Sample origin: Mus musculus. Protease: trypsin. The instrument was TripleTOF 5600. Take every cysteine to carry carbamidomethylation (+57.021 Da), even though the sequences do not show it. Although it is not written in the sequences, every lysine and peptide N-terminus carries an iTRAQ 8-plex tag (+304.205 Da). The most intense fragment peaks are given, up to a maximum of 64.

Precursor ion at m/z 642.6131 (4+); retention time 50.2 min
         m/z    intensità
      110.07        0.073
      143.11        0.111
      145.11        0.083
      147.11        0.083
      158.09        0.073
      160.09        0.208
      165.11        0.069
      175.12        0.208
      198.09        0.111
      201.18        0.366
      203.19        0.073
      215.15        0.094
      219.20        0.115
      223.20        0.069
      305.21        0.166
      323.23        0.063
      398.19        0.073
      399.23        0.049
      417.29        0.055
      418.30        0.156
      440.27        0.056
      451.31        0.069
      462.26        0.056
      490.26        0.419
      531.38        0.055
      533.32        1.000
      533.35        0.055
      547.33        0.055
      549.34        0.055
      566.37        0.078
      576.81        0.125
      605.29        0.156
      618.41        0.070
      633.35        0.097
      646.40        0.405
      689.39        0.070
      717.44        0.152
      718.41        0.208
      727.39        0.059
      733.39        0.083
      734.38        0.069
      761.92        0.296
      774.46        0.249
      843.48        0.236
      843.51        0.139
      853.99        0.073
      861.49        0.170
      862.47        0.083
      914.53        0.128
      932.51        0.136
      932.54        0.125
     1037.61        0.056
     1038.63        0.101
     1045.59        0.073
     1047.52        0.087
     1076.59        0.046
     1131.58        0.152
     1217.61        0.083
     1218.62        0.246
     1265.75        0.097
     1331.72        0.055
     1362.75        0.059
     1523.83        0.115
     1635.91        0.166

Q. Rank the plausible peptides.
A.
  IDLAGSALSGILDKDLSDR	near certain, 98%

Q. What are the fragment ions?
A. 175.12 y1 +R; 490.26 y4 +LSD; 605.29 y5 +D; 576.81 y7 2+ +DK; 633.35 y8 2+ +L; 718.41 y10 2+ +GI; 761.92 y11 2+ +S; 1635.91 y12 +L; 853.99 y13 2+ +A; 418.30 b1 +I; 533.32 b2 +D; 646.40 b3 +L; 717.44 b4 +A; 774.46 b5 +G; 861.49 b6 +S; 932.54 b7 +A; 158.09 y1-NH3; 843.48 b6-H2O; 914.53 b7-H2O; 618.41 a3

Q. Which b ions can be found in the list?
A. b1, b2, b3, b4, b5, b6 and b7.

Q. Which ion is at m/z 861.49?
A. At m/z 861.49: b6, corresponding to the first 6 residues (IDLAGS), charge 1+.

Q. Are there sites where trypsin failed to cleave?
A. The count is 1, after K14.

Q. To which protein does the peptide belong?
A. SH3 domain-containing kinase-binding protein 1 (Sh3kbp1, Q8R550), residues 483 to 501.